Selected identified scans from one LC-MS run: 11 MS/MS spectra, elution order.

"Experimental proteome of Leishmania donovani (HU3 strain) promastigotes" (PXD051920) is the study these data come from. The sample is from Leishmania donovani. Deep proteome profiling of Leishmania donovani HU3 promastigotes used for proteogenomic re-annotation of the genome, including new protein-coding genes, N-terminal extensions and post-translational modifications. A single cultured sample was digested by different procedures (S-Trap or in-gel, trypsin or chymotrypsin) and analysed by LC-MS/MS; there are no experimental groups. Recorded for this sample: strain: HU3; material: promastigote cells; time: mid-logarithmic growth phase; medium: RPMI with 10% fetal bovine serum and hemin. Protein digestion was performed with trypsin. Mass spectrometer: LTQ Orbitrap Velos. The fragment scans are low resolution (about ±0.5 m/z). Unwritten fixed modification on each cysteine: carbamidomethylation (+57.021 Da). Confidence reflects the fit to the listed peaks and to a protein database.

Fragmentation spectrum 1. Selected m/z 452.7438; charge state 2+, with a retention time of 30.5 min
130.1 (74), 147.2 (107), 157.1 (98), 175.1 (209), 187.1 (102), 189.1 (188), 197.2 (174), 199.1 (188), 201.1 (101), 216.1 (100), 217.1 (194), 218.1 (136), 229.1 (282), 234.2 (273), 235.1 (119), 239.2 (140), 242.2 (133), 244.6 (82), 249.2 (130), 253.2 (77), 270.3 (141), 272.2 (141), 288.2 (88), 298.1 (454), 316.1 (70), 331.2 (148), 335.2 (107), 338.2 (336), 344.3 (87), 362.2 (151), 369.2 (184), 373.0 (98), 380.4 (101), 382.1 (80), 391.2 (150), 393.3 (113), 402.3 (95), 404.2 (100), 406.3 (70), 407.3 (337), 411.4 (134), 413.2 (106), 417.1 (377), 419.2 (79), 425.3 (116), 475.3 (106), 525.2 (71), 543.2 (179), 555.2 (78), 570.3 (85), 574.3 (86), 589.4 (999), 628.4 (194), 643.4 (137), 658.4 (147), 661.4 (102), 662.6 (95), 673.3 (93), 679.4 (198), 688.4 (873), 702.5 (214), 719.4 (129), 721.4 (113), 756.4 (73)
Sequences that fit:
  DTVNLQSK (99%)
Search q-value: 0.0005
Interpreted peaks:
130.1 74 y1-NH3
147.2 107 y1
157.1 98 unknown
175.1 209 unknown
187.1 102 unknown
189.1 188 a2
197.2 174 unknown
199.1 188 b2-H2O
201.1 101 unknown
216.1 100 unknown
217.1 194 b2
218.1 136 unknown
229.1 282 unknown
234.2 273 y2
235.1 119 unknown
239.2 140 unknown
242.2 133 unknown
244.6 82 unknown
249.2 130 unknown
253.2 77 unknown
270.3 141 unknown
272.2 141 unknown
288.2 88 a3
298.1 454 b3-H2O
316.1 70 b3
331.2 148 unknown
335.2 107 unknown
338.2 336 unknown
344.3 87 y3-H2O
362.2 151 y3
369.2 184 unknown
373.0 98 unknown
380.4 101 unknown
382.1 80 unknown
391.2 150 unknown
393.3 113 unknown
402.3 95 unknown
404.2 100 unknown
406.3 70 unknown
407.3 337 unknown
411.4 134 unknown
413.2 106 b4-NH3
417.1 377 unknown
419.2 79 unknown
425.3 116 unknown
475.3 106 y4
525.2 71 b5-H2O
543.2 179 b5
555.2 78 unknown
570.3 85 unknown
574.3 86 unknown
589.4 999 y5
628.4 194 unknown
643.4 137 unknown
658.4 147 unknown
661.4 102 unknown
662.6 95 unknown
673.3 93 unknown
679.4 198 unknown
688.4 873 y6
702.5 214 unknown
719.4 129 unknown
721.4 113 unknown
756.4 73 unknown

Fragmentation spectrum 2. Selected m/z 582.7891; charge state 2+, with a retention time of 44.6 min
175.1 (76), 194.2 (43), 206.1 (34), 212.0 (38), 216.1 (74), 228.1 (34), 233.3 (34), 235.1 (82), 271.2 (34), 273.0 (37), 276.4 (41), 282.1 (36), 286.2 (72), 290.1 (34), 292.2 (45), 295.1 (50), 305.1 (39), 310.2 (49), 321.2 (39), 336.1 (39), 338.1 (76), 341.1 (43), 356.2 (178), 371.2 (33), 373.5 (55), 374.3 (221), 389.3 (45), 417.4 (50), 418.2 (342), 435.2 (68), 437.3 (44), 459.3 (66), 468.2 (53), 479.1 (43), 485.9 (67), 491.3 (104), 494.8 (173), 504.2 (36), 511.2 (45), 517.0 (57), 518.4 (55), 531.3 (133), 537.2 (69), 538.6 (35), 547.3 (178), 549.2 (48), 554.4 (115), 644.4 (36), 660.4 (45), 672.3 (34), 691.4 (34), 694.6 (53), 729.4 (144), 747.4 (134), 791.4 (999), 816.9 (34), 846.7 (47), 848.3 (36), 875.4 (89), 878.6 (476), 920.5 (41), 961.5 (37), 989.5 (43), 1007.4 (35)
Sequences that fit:
  GTQSPYIQDR (99%)
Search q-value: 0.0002
Interpreted peaks:
175.1 76 y1
194.2 43 unknown
206.1 34 unknown
212.0 38 unknown
216.1 74 unknown
228.1 34 unknown
233.3 34 unknown
235.1 82 unknown
271.2 34 unknown
273.0 37 unknown
276.4 41 unknown
282.1 36 unknown
286.2 72 unknown
290.1 34 y2
292.2 45 unknown
295.1 50 unknown
305.1 39 unknown
310.2 49 unknown
321.2 39 unknown
336.1 39 unknown
338.1 76 unknown
341.1 43 unknown
356.2 178 b4-H2O
371.2 33 unknown
373.5 55 unknown
374.3 221 b4
389.3 45 unknown
417.4 50 unknown
418.2 342 y3
435.2 68 unknown
437.3 44 unknown
459.3 66 unknown
468.2 53 unknown
479.1 43 unknown
485.9 67 unknown
491.3 104 unknown
494.8 173 y8-H2O^2
504.2 36 unknown
511.2 45 unknown
517.0 57 unknown
518.4 55 unknown
531.3 133 y4
537.2 69 unknown
538.6 35 unknown
547.3 178 unknown
549.2 48 unknown
554.4 115 y9^2
644.4 36 unknown
660.4 45 unknown
672.3 34 unknown
691.4 34 unknown
694.6 53 unknown
729.4 144 b7-H2O
747.4 134 b7
791.4 999 y6
816.9 34 unknown
846.7 47 unknown
848.3 36 unknown
875.4 89 b8
878.6 476 y7
920.5 41 unknown
961.5 37 unknown
989.5 43 y8-NH3
1007.4 35 unknown

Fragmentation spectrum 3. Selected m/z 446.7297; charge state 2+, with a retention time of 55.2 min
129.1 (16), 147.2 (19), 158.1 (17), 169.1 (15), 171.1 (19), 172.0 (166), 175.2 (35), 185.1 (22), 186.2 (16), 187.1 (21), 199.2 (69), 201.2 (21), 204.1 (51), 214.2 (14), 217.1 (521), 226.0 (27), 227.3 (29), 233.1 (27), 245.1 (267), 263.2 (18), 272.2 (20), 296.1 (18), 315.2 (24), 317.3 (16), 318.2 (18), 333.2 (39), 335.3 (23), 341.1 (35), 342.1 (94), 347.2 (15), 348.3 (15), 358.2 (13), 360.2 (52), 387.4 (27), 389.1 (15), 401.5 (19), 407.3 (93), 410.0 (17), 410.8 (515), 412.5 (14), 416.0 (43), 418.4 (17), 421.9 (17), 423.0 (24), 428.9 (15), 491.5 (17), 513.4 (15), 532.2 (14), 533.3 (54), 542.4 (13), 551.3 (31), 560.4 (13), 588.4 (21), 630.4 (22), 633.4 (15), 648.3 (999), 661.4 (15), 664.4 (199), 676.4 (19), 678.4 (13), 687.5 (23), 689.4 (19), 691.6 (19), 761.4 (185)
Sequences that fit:
  MIDSLEGK (99%)
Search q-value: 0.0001
Interpreted peaks:
129.1 16 unknown
147.2 19 unknown
158.1 17 unknown
169.1 15 unknown
171.1 19 unknown
172.0 166 unknown
175.2 35 unknown
185.1 22 unknown
186.2 16 unknown
187.1 21 y2-NH3
199.2 69 unknown
201.2 21 unknown
204.1 51 y2
214.2 14 unknown
217.1 521 a2
226.0 27 unknown
227.3 29 unknown
233.1 27 unknown
245.1 267 b2
263.2 18 unknown
272.2 20 unknown
296.1 18 unknown
315.2 24 y3-H2O
317.3 16 unknown
318.2 18 unknown
333.2 39 y3
335.3 23 unknown
341.1 35 unknown
342.1 94 b3-H2O
347.2 15 unknown
348.3 15 unknown
358.2 13 unknown
360.2 52 b3
387.4 27 unknown
389.1 15 unknown
401.5 19 unknown
407.3 93 unknown
410.0 17 unknown
410.8 515 unknown
412.5 14 unknown
416.0 43 unknown
418.4 17 unknown
421.9 17 unknown
423.0 24 unknown
428.9 15 unknown
491.5 17 unknown
513.4 15 unknown
532.2 14 unknown
533.3 54 y5
542.4 13 unknown
551.3 31 unknown
560.4 13 unknown
588.4 21 unknown
630.4 22 y6-H2O
633.4 15 unknown
648.3 999 y6
661.4 15 unknown
664.4 199 unknown
676.4 19 unknown
678.4 13 unknown
687.5 23 unknown
689.4 19 unknown
691.6 19 unknown
761.4 185 y7

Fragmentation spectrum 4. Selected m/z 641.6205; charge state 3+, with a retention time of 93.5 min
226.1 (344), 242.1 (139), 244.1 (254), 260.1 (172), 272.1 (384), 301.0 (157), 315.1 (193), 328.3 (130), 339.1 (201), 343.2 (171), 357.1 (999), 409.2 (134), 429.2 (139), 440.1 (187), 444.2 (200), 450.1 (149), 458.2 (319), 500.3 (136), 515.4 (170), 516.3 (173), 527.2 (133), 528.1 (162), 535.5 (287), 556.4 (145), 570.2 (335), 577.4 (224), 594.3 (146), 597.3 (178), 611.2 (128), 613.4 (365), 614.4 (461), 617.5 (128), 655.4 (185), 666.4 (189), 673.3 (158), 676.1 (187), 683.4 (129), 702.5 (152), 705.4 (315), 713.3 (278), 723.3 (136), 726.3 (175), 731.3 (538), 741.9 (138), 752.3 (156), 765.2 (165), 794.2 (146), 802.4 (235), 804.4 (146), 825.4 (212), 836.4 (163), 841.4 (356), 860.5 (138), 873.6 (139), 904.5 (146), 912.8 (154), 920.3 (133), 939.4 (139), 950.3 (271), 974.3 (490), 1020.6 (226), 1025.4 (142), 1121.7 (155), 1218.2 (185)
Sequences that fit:
  NEAETGATEAFADTGDAPR (99%)
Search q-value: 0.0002
Interpreted peaks:
226.1 344 b2-H2O
242.1 139 unknown
244.1 254 b2
260.1 172 unknown
272.1 384 y2
301.0 157 unknown
315.1 193 b3
328.3 130 unknown
339.1 201 unknown
343.2 171 y3
357.1 999 unknown
409.2 134 unknown
429.2 139 unknown
440.1 187 unknown
444.2 200 b4
450.1 149 unknown
458.2 319 y4
500.3 136 unknown
515.4 170 y5
516.3 173 unknown
527.2 133 b5-H2O
528.1 162 unknown
535.5 287 unknown
556.4 145 unknown
570.2 335 unknown
577.4 224 unknown
594.3 146 unknown
597.3 178 unknown
611.2 128 unknown
613.4 365 unknown
614.4 461 unknown
617.5 128 unknown
655.4 185 unknown
666.4 189 unknown
673.3 158 b7
676.1 187 unknown
683.4 129 unknown
702.5 152 unknown
705.4 315 unknown
713.3 278 y7-H2O
723.3 136 unknown
726.3 175 unknown
731.3 538 y7
741.9 138 unknown
752.3 156 unknown
765.2 165 unknown
794.2 146 unknown
802.4 235 y8
804.4 146 unknown
825.4 212 unknown
836.4 163 unknown
841.4 356 unknown
860.5 138 unknown
873.6 139 unknown
904.5 146 unknown
912.8 154 unknown
920.3 133 unknown
939.4 139 unknown
950.3 271 unknown
974.3 490 b10
1020.6 226 y10
1025.4 142 unknown
1121.7 155 unknown
1218.2 185 unknown

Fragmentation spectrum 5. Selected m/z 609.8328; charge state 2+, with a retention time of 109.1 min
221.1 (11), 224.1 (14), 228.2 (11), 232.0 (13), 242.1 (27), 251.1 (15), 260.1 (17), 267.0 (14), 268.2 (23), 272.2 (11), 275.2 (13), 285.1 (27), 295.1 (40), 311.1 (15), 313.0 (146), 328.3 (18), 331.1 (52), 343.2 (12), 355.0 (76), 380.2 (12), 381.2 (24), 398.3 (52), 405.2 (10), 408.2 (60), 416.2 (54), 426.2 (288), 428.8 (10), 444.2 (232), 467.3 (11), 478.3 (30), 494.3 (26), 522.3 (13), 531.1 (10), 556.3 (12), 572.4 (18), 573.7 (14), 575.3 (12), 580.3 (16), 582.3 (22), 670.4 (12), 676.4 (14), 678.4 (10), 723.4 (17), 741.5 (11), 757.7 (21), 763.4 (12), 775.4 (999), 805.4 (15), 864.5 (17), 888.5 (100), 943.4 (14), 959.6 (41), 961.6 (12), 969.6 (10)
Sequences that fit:
  SATALPAEFVGR (99%)
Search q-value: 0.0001
Interpreted peaks:
221.1 11 unknown
224.1 14 unknown
228.2 11 unknown
232.0 13 unknown
242.1 27 b3-H2O
251.1 15 unknown
260.1 17 unknown
267.0 14 unknown
268.2 23 unknown
272.2 11 unknown
275.2 13 unknown
285.1 27 unknown
295.1 40 unknown
311.1 15 unknown
313.0 146 b4-H2O
328.3 18 unknown
331.1 52 unknown
343.2 12 unknown
355.0 76 unknown
380.2 12 unknown
381.2 24 unknown
398.3 52 unknown
405.2 10 unknown
408.2 60 unknown
416.2 54 a5
426.2 288 b5-H2O
428.8 10 unknown
444.2 232 b5
467.3 11 unknown
478.3 30 y4
494.3 26 unknown
522.3 13 unknown
531.1 10 unknown
556.3 12 unknown
572.4 18 unknown
573.7 14 unknown
575.3 12 unknown
580.3 16 unknown
582.3 22 unknown
670.4 12 unknown
676.4 14 unknown
678.4 10 unknown
723.4 17 unknown
741.5 11 unknown
757.7 21 unknown
763.4 12 unknown
775.4 999 y7
805.4 15 unknown
864.5 17 unknown
888.5 100 y8
943.4 14 unknown
959.6 41 unknown
961.6 12 unknown
969.6 10 unknown

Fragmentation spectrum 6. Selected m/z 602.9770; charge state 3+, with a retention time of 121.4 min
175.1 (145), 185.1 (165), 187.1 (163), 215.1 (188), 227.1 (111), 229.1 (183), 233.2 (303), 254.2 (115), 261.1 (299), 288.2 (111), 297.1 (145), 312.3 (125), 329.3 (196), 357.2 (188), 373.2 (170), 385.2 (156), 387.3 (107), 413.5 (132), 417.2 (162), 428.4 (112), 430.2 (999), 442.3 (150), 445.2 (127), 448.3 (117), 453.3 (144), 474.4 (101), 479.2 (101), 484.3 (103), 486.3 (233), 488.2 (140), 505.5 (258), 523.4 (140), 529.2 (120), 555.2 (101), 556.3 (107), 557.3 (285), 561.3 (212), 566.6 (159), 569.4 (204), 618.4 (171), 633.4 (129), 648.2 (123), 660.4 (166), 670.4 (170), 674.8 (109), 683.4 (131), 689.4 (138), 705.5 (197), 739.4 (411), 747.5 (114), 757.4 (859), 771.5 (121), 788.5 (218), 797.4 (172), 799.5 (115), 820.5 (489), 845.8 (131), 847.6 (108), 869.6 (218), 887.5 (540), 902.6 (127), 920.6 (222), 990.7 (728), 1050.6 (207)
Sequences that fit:
  FGDAAVGAVVYPSAETPR (99%)
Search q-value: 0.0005
Interpreted peaks:
175.1 145 y1
185.1 165 unknown
187.1 163 unknown
215.1 188 unknown
227.1 111 unknown
229.1 183 unknown
233.2 303 unknown
254.2 115 y2-H2O
261.1 299 unknown
288.2 111 unknown
297.1 145 unknown
312.3 125 unknown
329.3 196 unknown
357.2 188 unknown
373.2 170 b4-H2O or y3
385.2 156 unknown
387.3 107 unknown
413.5 132 unknown
417.2 162 unknown
428.4 112 unknown
430.2 999 unknown
442.3 150 unknown
445.2 127 unknown
448.3 117 unknown
453.3 144 unknown
474.4 101 unknown
479.2 101 unknown
484.3 103 y4-H2O
486.3 233 unknown
488.2 140 unknown
505.5 258 unknown
523.4 140 unknown
529.2 120 unknown
555.2 101 unknown
556.3 107 y5-NH3
557.3 285 unknown
561.3 212 b6
566.6 159 unknown
569.4 204 unknown
618.4 171 b7
633.4 129 unknown
648.2 123 unknown
660.4 166 y6
670.4 170 unknown
674.8 109 unknown
683.4 131 unknown
689.4 138 b8
705.5 197 unknown
739.4 411 y7-H2O
747.5 114 unknown
757.4 859 y7
771.5 121 unknown
788.5 218 b9
797.4 172 unknown
799.5 115 unknown
820.5 489 unknown
845.8 131 unknown
847.6 108 unknown
869.6 218 b10-H2O
887.5 540 b10
902.6 127 unknown
920.6 222 y8
990.7 728 unknown
1050.6 207 b11

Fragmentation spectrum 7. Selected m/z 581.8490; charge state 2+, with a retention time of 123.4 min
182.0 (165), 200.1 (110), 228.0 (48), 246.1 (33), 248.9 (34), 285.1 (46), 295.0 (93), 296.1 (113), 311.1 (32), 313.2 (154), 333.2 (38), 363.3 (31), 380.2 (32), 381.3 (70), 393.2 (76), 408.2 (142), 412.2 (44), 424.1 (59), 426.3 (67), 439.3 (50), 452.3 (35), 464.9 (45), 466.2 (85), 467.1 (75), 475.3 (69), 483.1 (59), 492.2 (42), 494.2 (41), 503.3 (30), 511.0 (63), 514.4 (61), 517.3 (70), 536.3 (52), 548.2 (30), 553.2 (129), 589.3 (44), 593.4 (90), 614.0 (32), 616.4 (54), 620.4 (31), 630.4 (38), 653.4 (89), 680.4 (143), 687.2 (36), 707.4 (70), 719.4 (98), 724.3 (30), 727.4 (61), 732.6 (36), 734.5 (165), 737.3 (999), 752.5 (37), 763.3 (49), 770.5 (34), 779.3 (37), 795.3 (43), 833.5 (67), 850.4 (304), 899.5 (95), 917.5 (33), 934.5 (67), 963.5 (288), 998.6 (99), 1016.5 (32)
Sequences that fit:
  QALLGSTVFVK (99%)
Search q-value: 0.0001
Interpreted peaks:
182.0 165 b2-H2O
200.1 110 b2
228.0 48 unknown
246.1 33 y2
248.9 34 unknown
285.1 46 a3
295.0 93 unknown
296.1 113 b3-NH3
311.1 32 unknown
313.2 154 b3
333.2 38 unknown
363.3 31 unknown
380.2 32 unknown
381.3 70 unknown
393.2 76 y3
408.2 142 b4-H2O
412.2 44 unknown
424.1 59 unknown
426.3 67 b4
439.3 50 unknown
452.3 35 unknown
464.9 45 unknown
466.2 85 b5-NH3
467.1 75 unknown
475.3 69 y4-NH3
483.1 59 unknown
492.2 42 y4
494.2 41 unknown
503.3 30 unknown
511.0 63 unknown
514.4 61 unknown
517.3 70 unknown
536.3 52 unknown
548.2 30 unknown
553.2 129 b6-NH3
589.3 44 unknown
593.4 90 y5
614.0 32 unknown
616.4 54 unknown
620.4 31 unknown
630.4 38 unknown
653.4 89 b7-H2O
680.4 143 y6
687.2 36 unknown
707.4 70 unknown
719.4 98 y7-H2O
724.3 30 unknown
727.4 61 unknown
732.6 36 unknown
734.5 165 unknown
737.3 999 y7
752.5 37 unknown
763.3 49 unknown
770.5 34 b8
779.3 37 unknown
795.3 43 unknown
833.5 67 y8-NH3
850.4 304 y8
899.5 95 b9-H2O
917.5 33 b9
934.5 67 unknown
963.5 288 y9
998.6 99 b10-H2O
1016.5 32 b10

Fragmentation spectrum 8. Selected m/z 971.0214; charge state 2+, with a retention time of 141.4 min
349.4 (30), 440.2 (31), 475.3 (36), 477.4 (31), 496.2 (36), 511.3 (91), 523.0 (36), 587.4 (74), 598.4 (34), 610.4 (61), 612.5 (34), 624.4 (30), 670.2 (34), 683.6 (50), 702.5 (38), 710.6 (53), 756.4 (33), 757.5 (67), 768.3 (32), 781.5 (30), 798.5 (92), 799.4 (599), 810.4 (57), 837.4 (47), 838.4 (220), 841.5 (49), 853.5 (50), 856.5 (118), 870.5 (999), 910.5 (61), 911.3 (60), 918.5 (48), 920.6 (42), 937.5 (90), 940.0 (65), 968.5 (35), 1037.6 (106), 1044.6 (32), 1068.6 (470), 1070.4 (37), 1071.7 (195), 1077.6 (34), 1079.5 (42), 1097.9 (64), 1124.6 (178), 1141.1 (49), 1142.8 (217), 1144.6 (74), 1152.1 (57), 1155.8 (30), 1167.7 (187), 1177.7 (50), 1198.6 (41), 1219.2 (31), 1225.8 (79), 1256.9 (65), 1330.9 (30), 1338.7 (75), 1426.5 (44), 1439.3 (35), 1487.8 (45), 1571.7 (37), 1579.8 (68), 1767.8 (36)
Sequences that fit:
  NFTPSNLVVVAPDAGAVNR (90%)
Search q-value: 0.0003
Interpreted peaks:
349.4 30 unknown
440.2 31 unknown
475.3 36 unknown
477.4 31 unknown
496.2 36 unknown
511.3 91 unknown
523.0 36 unknown
587.4 74 y6
598.4 34 unknown
610.4 61 unknown
612.5 34 unknown
624.4 30 unknown
670.2 34 unknown
683.6 50 unknown
702.5 38 y7
710.6 53 unknown
756.4 33 b7-H2O
757.5 67 b7-NH3
768.3 32 unknown
781.5 30 unknown
798.5 92 unknown
799.4 599 y8
810.4 57 unknown
837.4 47 unknown
838.4 220 unknown
841.5 49 unknown
853.5 50 y9-NH3
856.5 118 b8-NH3
870.5 999 y9
910.5 61 unknown
911.3 60 unknown
918.5 48 unknown
920.6 42 unknown
937.5 90 unknown
940.0 65 unknown
968.5 35 unknown
1037.6 106 unknown
1044.6 32 unknown
1068.6 470 y11
1070.4 37 unknown
1071.7 195 b10
1077.6 34 unknown
1079.5 42 unknown
1097.9 64 unknown
1124.6 178 b11-H2O
1141.1 49 unknown
1142.8 217 b11
1144.6 74 unknown
1152.1 57 unknown
1155.8 30 unknown
1167.7 187 y12
1177.7 50 unknown
1198.6 41 unknown
1219.2 31 unknown
1225.8 79 unknown
1256.9 65 unknown
1330.9 30 unknown
1338.7 75 unknown
1426.5 44 unknown
1439.3 35 unknown
1487.8 45 unknown
1571.7 37 unknown
1579.8 68 unknown
1767.8 36 unknown

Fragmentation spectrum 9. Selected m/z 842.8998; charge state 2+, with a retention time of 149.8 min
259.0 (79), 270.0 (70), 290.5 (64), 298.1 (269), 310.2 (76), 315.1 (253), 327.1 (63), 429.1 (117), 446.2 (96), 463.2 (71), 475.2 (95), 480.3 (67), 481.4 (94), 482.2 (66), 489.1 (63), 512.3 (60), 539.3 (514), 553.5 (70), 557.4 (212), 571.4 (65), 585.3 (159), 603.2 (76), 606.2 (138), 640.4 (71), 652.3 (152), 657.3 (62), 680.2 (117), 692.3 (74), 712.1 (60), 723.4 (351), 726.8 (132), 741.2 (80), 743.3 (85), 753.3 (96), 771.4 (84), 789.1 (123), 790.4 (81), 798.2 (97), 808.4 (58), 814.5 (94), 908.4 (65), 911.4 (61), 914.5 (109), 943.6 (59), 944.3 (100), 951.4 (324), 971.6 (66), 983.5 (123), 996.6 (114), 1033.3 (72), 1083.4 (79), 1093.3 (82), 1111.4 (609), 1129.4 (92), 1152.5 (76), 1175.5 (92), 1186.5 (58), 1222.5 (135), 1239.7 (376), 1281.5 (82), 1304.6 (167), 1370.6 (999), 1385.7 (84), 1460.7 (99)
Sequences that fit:
  WQMQCIDALGTAYK (99%)
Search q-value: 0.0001
Interpreted peaks:
259.0 79 unknown
270.0 70 unknown
290.5 64 unknown
298.1 269 b2-NH3
310.2 76 y2
315.1 253 b2
327.1 63 unknown
429.1 117 b3-NH3
446.2 96 b3
463.2 71 unknown
475.2 95 unknown
480.3 67 unknown
481.4 94 unknown
482.2 66 y4
489.1 63 unknown
512.3 60 unknown
539.3 514 y5
553.5 70 unknown
557.4 212 unknown
571.4 65 unknown
585.3 159 unknown
603.2 76 unknown
606.2 138 unknown
640.4 71 unknown
652.3 152 y6
657.3 62 unknown
680.2 117 unknown
692.3 74 unknown
712.1 60 unknown
723.4 351 y7
726.8 132 unknown
741.2 80 unknown
743.3 85 unknown
753.3 96 unknown
771.4 84 unknown
789.1 123 unknown
790.4 81 unknown
798.2 97 unknown
808.4 58 unknown
814.5 94 unknown
908.4 65 unknown
911.4 61 unknown
914.5 109 unknown
943.6 59 unknown
944.3 100 b7-H2O
951.4 324 y9
971.6 66 unknown
983.5 123 unknown
996.6 114 unknown
1033.3 72 b8
1083.4 79 unknown
1093.3 82 unknown
1111.4 609 y10
1129.4 92 b9-NH3
1152.5 76 unknown
1175.5 92 a10
1186.5 58 b10-NH3
1222.5 135 y11-NH3
1239.7 376 y11
1281.5 82 unknown
1304.6 167 b11
1370.6 999 y12
1385.7 84 unknown
1460.7 99 unknown

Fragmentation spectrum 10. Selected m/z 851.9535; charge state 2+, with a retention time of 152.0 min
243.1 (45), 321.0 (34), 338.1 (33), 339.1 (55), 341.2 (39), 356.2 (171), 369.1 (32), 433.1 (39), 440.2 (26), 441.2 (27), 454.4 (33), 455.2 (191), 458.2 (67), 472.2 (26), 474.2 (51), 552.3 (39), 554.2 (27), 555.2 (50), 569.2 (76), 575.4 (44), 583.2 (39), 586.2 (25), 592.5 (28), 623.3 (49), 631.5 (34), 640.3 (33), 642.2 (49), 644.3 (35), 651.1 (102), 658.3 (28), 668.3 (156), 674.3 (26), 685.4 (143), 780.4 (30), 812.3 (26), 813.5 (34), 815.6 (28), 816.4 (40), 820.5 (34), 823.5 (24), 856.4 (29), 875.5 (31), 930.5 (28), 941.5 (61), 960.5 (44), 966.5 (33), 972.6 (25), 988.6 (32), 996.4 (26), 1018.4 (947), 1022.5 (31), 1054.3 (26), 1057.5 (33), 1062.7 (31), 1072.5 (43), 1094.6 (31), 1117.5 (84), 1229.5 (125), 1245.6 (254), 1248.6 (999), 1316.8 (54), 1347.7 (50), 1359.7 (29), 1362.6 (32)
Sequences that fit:
  NQLVPEGTQYVWLR (90%)
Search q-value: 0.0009
Interpreted peaks:
243.1 45 b2
321.0 34 unknown
338.1 33 b3-H2O
339.1 55 b3-NH3
341.2 39 unknown
356.2 171 b3
369.1 32 unknown
433.1 39 unknown
440.2 26 unknown
441.2 27 unknown
454.4 33 unknown
455.2 191 b4
458.2 67 unknown
472.2 26 unknown
474.2 51 y3
552.3 39 b5
554.2 27 unknown
555.2 50 y4-H2O
569.2 76 unknown
575.4 44 unknown
583.2 39 unknown
586.2 25 unknown
592.5 28 unknown
623.3 49 unknown
631.5 34 unknown
640.3 33 unknown
642.2 49 unknown
644.3 35 unknown
651.1 102 unknown
658.3 28 unknown
668.3 156 unknown
674.3 26 y11^2
685.4 143 unknown
780.4 30 unknown
812.3 26 unknown
813.5 34 unknown
815.6 28 unknown
816.4 40 unknown
820.5 34 unknown
823.5 24 unknown
856.4 29 unknown
875.5 31 unknown
930.5 28 unknown
941.5 61 unknown
960.5 44 unknown
966.5 33 unknown
972.6 25 unknown
988.6 32 unknown
996.4 26 unknown
1018.4 947 unknown
1022.5 31 y8
1054.3 26 unknown
1057.5 33 unknown
1062.7 31 unknown
1072.5 43 unknown
1094.6 31 unknown
1117.5 84 unknown
1229.5 125 b11
1245.6 254 unknown
1248.6 999 y10
1316.8 54 unknown
1347.7 50 y11
1359.7 29 unknown
1362.6 32 unknown

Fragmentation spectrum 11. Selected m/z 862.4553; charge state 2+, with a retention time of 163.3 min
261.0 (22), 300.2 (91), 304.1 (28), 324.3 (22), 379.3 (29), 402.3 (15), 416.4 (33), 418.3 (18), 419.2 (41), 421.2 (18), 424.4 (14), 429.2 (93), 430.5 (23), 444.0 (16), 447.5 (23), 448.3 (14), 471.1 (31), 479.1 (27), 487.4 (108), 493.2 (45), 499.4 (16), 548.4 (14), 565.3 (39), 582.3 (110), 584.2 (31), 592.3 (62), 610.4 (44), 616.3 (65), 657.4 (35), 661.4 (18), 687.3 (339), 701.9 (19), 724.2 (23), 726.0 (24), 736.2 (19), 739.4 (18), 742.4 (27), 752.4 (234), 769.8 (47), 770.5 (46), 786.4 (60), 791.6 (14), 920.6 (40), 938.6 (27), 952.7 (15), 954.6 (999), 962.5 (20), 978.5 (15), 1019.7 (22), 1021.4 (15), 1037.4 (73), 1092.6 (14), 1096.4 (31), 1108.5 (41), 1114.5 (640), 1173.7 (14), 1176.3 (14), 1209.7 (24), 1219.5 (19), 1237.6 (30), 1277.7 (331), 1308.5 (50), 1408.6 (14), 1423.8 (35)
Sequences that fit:
  SVLFYCPAVAEALQR (99%)
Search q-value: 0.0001
Interpreted peaks:
261.0 22 unknown
300.2 91 b3
304.1 28 unknown
324.3 22 unknown
379.3 29 unknown
402.3 15 unknown
416.4 33 y3
418.3 18 unknown
419.2 41 a4
421.2 18 unknown
424.4 14 unknown
429.2 93 b4-H2O or y8^2
430.5 23 unknown
444.0 16 unknown
447.5 23 b4
448.3 14 unknown
471.1 31 unknown
479.1 27 unknown
487.4 108 y4
493.2 45 unknown
499.4 16 unknown
548.4 14 unknown
565.3 39 unknown
582.3 110 a5
584.2 31 unknown
592.3 62 b5-H2O
610.4 44 b5
616.3 65 y5
657.4 35 unknown
661.4 18 unknown
687.3 339 y6
701.9 19 unknown
724.2 23 unknown
726.0 24 unknown
736.2 19 unknown
739.4 18 unknown
742.4 27 a6
752.4 234 b6-H2O
769.8 47 unknown
770.5 46 b6
786.4 60 y7
791.6 14 unknown
920.6 40 unknown
938.6 27 b8
952.7 15 unknown
954.6 999 y9
962.5 20 unknown
978.5 15 unknown
1019.7 22 b9-H2O
1021.4 15 unknown
1037.4 73 b9
1092.6 14 unknown
1096.4 31 unknown
1108.5 41 b10
1114.5 640 y10
1173.7 14 unknown
1176.3 14 unknown
1209.7 24 a11
1219.5 19 unknown
1237.6 30 b11
1277.7 331 y11
1308.5 50 b12
1408.6 14 unknown
1423.8 35 unknown